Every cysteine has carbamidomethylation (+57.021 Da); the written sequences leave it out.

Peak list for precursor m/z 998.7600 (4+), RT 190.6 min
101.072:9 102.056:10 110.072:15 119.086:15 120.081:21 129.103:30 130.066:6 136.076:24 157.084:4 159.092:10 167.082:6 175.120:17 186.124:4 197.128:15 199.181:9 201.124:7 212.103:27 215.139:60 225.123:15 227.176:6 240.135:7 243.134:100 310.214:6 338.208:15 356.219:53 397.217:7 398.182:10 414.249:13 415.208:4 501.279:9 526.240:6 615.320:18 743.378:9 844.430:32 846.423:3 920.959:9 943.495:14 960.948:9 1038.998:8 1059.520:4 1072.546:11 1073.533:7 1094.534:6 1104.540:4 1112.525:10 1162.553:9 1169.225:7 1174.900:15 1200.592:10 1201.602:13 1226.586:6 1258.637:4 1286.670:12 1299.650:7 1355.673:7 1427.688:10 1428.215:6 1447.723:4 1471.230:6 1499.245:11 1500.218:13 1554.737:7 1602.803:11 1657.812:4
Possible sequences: {"ELLLPNWQGSGSHGLTIAQRDDGVFVQEVTQNSPAAR via the M+1 peak": "high"}
PTMs: none
Theoretical neutral mass: 3989.9984 Da
Explained intensity: 72%
Cleavages seen: 19 of 36
From protein: Neuroblast differentiation-associated protein AHNAK (AHNAK, Q09666)
Position in protein: 9-45
Taxon: Homo sapiens
Neutral mass: 3991.011 Da (M+1 peak)
Assignments: [(175.120, "y1"), (414.249, "y4"), (501.279, "y5"), (615.320, "y6"), (743.378, "y7"), (844.430, "y8"), (943.495, "y9"), (1072.546, "y10"), (1200.592, "y11"), (1299.650, "y12"), (1602.803, "y15"), (1094.534, "y20++"), (1201.602, "y22++"), (1286.670, "y24++"), (1499.245, "y29++"), (1104.540, "y31+++"), (1174.900, "y33+++"), (243.134, "b2"), (356.219, "b3"), (397.217, "y4-NH3"), (1554.737, "y30-NH3++"), (225.123, "b2-H2O"), (338.208, "b3-H2O"), (102.056, "a1"), (215.139, "a2"), (199.181, "int(LL-CO)"), (201.124, "int(VT)"), (212.103, "int(PN)"), (227.176, "int(LL)"), (240.135, "int(PAA)"), (398.182, "int(PNW)"), (526.240, "int(PNWQ)"), (101.072, "Q immonium"), (110.072, "H immonium"), (120.081, "F immonium"), (159.092, "W immonium")]

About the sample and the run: The origin of the sample is Homo sapiens. Recorded for this sample: material: peripheral blood mononuclear cells; treatment: inflammatory stimulation plus dexamethasone; extract: cytoplasmic proteins. Digested with trypsin. The fragments were produced by HCD.